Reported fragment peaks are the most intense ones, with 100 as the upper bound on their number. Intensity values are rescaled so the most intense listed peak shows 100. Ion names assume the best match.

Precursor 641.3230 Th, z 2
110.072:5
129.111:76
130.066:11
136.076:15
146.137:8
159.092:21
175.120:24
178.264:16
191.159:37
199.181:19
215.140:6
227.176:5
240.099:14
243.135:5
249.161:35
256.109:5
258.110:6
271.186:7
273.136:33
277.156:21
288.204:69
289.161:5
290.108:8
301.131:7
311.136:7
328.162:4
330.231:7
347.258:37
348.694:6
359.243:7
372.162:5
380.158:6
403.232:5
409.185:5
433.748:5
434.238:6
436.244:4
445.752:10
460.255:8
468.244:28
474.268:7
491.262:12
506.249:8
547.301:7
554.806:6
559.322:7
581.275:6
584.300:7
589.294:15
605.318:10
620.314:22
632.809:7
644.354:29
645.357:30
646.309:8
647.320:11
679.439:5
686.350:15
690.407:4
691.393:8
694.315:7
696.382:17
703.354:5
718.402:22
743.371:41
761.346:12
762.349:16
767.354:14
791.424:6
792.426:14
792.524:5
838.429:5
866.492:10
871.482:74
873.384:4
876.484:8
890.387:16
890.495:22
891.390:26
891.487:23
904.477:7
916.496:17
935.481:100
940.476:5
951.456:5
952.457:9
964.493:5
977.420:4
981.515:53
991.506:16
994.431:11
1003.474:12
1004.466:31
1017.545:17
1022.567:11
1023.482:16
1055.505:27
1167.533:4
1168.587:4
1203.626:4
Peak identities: imm H at 110.072, imm W at 159.092, y1+ at 175.120, a2+ at 273.136, y2+ at 288.204, b2+ at 301.131, y6++ at 348.694, y3+ at 403.232, internal HVGD at 409.185, y8++ at 433.748, y4+ at 460.255, y9++ at 491.262, y5+ at 559.322, y10++ at 584.300, prec-NH3++ at 632.809, y6+ at 696.382, y8+ at 866.492, y9-NH3+ at 964.493, b9-NH3+ at 977.420, y9+ at 981.515
What it could be:
  NWN(+0.98)GIHVGDIR (prob. 0.99)
Elemental formula: C56H84N18O17
Calculated mass: 1280.6262 Da
Matched intensity: 20%
Backbone bonds with an ion: 9 of 10
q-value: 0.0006
Protein: L-asparaginase II protein (RHE_CH01144, Q2KB35)
Residues: 318-328
Observed mass: 1280.631 Da
Order not fixed by the main ion series: G4-I5

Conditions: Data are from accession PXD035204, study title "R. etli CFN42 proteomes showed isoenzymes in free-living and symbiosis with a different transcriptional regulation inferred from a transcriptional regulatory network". This sample is of Rhizobium etli CFN 42 origin. Conditions of this sample: strain: CFN42; material: bacteroids from root nodules; setting: symbiosis with Phaseolus vulgaris; time: 18 days post-inoculation. The proteins were cleaved with trypsin. Fragmentation by HCD; spectra measured on LTQ.